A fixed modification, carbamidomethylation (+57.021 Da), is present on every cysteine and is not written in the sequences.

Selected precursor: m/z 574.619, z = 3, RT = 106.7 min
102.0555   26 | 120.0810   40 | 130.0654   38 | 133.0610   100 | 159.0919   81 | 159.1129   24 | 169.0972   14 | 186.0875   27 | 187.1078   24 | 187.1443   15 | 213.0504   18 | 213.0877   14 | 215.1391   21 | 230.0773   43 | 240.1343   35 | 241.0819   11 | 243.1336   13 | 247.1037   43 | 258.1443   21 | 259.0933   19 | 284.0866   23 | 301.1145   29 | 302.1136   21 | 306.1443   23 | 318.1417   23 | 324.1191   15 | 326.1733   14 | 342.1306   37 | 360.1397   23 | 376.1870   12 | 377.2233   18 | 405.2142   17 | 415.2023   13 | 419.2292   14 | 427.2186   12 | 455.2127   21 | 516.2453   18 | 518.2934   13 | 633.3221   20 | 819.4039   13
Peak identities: 102.06 imm. E, 120.08 imm. F, 133.06 y(1), 159.09 imm. W, 159.11 a(2), 169.10 b(2)-H2O, 186.09 internal AN, 187.11 b(2), 187.14 internal TI-CO, 215.14 internal TI, 230.08 y(2)-NH3, 240.13 b(3)-H2O, 241.08 internal EE-H2O, 243.13 internal IE, 247.10 y(2), 258.14 b(3), 259.09 internal EE, 301.11 y(3)-NH3, 302.11 internal DW, 306.14 internal SAF, 318.14 y(3), 342.13 internal EET-H2O, 360.14 internal EET, 376.19 internal FID, 405.21 b(4), 419.23 internal SAFI, 518.29 b(5), 633.32 b(6), 819.40 b(7)
Peptide call: VSAFIDWIEETIANN
Reliability: 99%
Explained intensity: 80% | Backbone bonds with an ion: 9 of 14 | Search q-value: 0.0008 | Neutral mass: 1720.835 Da

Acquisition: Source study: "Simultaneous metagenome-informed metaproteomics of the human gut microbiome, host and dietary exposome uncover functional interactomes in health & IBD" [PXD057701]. Species in the dataset: Homo sapiens and Mus musculus. Enzyme used for proteolysis: trypsin. Frag. method: HCD.